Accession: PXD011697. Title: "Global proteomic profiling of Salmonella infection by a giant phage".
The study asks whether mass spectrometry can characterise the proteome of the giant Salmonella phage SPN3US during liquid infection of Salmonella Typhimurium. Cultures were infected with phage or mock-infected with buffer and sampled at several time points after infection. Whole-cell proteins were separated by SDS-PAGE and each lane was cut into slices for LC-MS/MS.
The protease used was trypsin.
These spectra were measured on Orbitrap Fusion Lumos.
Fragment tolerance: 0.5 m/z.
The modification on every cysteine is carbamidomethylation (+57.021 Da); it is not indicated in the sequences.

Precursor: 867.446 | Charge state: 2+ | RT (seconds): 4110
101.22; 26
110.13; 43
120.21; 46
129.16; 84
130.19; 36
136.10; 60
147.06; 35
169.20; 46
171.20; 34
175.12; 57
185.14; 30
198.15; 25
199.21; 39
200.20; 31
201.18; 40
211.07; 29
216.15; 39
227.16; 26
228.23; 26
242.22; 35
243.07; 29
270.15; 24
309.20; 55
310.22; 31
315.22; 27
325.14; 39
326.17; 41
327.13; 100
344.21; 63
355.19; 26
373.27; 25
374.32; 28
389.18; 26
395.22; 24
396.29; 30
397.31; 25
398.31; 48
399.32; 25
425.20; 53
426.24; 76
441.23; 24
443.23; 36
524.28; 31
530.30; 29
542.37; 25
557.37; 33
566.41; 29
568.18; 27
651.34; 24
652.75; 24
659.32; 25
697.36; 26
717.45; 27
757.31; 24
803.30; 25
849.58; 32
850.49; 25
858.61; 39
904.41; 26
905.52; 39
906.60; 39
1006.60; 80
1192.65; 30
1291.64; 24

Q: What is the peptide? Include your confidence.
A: QSQVVADPVQQLMYK (very high, 99%)

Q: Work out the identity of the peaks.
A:
- 101.22: a1
- 129.16: y1-H2O
- 136.10: Y immonium
- 147.06: y1
- 198.15: b2-H2O
- 199.21: b2-NH3
- 216.15: b2
- 326.17: b3-H2O
- 327.13: b3-NH3
- 344.21: b3
- 425.20: b4-H2O
- 426.24: b4-NH3
- 441.23: y3
- 443.23: b4
- 524.28: b5-H2O
- 542.37: b5
- 858.61: p-H2O^2
- 1006.60: y8
- 1192.65: y10
- 1291.64: y11

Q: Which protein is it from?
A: Putative terminase large subunit (SPN3US_0260, G5DF03), residues 656 to 670.